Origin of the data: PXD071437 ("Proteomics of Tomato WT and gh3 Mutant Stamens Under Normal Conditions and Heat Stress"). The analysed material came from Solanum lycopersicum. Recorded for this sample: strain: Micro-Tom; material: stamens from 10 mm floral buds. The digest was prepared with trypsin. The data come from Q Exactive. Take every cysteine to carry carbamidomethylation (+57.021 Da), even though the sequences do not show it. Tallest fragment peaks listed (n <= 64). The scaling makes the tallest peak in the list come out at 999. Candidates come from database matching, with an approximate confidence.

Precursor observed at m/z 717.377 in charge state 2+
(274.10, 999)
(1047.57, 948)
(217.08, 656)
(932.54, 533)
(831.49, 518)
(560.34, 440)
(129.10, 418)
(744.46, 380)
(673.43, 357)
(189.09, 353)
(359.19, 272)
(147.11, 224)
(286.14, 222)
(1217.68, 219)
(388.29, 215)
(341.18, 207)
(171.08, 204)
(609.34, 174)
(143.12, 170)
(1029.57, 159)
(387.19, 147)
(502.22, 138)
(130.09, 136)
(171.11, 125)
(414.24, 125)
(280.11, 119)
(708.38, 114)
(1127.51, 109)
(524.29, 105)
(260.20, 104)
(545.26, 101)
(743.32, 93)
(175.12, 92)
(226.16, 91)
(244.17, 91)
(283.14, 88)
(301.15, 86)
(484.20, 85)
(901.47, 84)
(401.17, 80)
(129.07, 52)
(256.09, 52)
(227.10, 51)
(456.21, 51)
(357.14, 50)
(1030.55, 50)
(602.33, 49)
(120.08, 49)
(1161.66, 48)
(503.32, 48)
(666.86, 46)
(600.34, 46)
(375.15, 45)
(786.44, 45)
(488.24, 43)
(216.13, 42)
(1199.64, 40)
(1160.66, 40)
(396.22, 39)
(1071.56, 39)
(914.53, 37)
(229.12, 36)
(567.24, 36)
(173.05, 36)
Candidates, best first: {"TDGLDTSAIGDKIK": "99%"}
Modified residues: none; Formula: C60H104N16O24; Matched intensity: 83%; Bonds covered: 12 of 13; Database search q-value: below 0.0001; Protein match: Beta-fructofuranosidase (A0A3Q7IMP2); Protein's organism: Solanum lycopersicum; Measured neutral mass: 1432.739 Da
Fragment assignments:
m/z 129.10: y1-H2O
m/z 130.09: y1-NH3
m/z 143.12: int GL-CO
m/z 147.11: y1
m/z 171.11: int GL
m/z 173.05: int DG
m/z 189.09: a2
m/z 217.08: b2
m/z 229.12: int LD
m/z 256.09: b3-H2O
m/z 260.20: y2
m/z 274.10: b3
m/z 286.14: int DGL
m/z 301.15: int GDK
m/z 359.19: a4
m/z 375.15: int DTSA
m/z 387.19: b4
m/z 388.29: y3
m/z 401.17: int DGLD
m/z 414.24: int IGDK
m/z 484.20: b5-H2O
m/z 502.22: b5
m/z 503.32: y4
m/z 524.29: y10^2
m/z 560.34: y5
m/z 600.34: y12-H2O^2
m/z 609.34: y12^2
m/z 673.43: y6
m/z 708.38: parent-H2O^2
m/z 743.32: b8-H2O
m/z 744.46: y7
m/z 831.49: y8
m/z 914.53: y9-H2O
m/z 932.54: y9
m/z 1029.57: y10-H2O
m/z 1030.55: y10-NH3
m/z 1047.57: y10
m/z 1160.66: y11
m/z 1161.66: y11 M+1
m/z 1217.68: y12